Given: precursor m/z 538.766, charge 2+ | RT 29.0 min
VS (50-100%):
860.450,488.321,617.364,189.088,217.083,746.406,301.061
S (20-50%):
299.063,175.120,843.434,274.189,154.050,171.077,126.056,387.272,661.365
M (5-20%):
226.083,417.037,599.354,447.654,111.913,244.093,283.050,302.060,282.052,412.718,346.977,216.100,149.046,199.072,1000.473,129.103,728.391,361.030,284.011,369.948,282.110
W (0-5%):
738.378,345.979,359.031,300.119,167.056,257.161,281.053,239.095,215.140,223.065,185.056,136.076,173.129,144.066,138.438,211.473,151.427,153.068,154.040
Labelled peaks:
  175.120 y(1)
  189.088 a(2)
  199.072 b(2)-H2O
  215.140 int. TL
  216.100 int. EN-CO
  217.083 b(2)
  226.083 int. EN-H2O
  244.093 int. EN
  257.161 y(2)-NH3
  274.189 y(2)
  387.272 y(3)
  488.321 y(4)
  599.354 y(5)-H2O
  617.364 y(5)
  728.391 y(6)-H2O
  746.406 y(6)
  860.450 y(7)
What it could be:
* SENEQ[+0.9840]TLVR - very high
Monoisotopic mass: 1075.5146 Da | Intensity explained: 59% | Protein match: Outer dynein arm-docking complex subunit 3 (ODAD3, A5D8V7) | Location: 393-401 | Species: Homo sapiens

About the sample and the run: organism=Homo sapiens. The digesting enzyme was trypsin. Fragmented using HCD.